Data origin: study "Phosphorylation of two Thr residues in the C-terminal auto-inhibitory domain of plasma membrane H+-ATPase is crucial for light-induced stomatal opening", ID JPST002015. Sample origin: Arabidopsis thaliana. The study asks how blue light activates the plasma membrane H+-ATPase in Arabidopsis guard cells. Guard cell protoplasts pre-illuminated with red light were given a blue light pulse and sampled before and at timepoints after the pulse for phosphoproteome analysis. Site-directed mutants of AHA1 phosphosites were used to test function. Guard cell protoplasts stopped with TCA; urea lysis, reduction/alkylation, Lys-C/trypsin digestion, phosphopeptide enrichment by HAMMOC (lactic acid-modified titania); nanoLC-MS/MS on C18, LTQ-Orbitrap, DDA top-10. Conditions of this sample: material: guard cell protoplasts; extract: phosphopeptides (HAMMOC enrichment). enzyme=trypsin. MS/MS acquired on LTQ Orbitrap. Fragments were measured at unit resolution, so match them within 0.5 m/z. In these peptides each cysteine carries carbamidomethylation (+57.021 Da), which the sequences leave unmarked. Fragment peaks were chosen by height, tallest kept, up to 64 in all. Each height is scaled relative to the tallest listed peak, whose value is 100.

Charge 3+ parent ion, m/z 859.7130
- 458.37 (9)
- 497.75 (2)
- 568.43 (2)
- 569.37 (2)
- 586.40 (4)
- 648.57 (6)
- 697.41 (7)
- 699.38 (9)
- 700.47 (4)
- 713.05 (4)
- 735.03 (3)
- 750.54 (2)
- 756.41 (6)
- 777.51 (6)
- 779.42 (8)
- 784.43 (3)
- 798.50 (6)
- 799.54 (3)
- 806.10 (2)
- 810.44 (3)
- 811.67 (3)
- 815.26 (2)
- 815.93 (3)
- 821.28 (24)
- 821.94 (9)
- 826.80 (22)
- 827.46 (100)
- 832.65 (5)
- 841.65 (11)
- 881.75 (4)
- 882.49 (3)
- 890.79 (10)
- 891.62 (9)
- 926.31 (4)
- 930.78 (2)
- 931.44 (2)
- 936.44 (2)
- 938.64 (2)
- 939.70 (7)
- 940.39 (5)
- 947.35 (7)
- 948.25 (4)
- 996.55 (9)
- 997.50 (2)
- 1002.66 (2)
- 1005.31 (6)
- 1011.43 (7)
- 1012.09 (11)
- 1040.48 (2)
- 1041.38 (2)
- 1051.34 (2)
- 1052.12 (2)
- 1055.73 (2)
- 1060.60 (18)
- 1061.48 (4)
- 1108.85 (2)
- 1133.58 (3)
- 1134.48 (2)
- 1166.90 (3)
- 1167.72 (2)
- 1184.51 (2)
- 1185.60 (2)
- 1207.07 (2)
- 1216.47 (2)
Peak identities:
  458.37 y4
  497.75 b9-H3PO4 2+
  586.40 y5
  697.41 b12 2+
  699.38 y6
  700.47 y6 isotope
  777.51 b14-H3PO4 2+
  798.50 y7
  799.54 y7 isotope
  821.28 b7
  827.46 prec-H3PO4 3+
  841.65 b15-H3PO4 2+
  890.79 b15 2+ or b16-H3PO4 2+
  936.44 y16 2+
  947.35 b17-H3PO4 2+
  996.55 b17 2+
  1011.43 b18-H3PO4 2+
  1040.48 y18 2+
  1055.73 y9
  1060.60 b18 2+
  1133.58 y19 2+
Sequences that fit:
- SGS(+79.97)WAHDRDEGDEEQVLQPTIK (60%)
- S(+79.97)GSWAHDRDEGDEEQVLQPTIK (40%)
Neutral mass: 2576.117 Da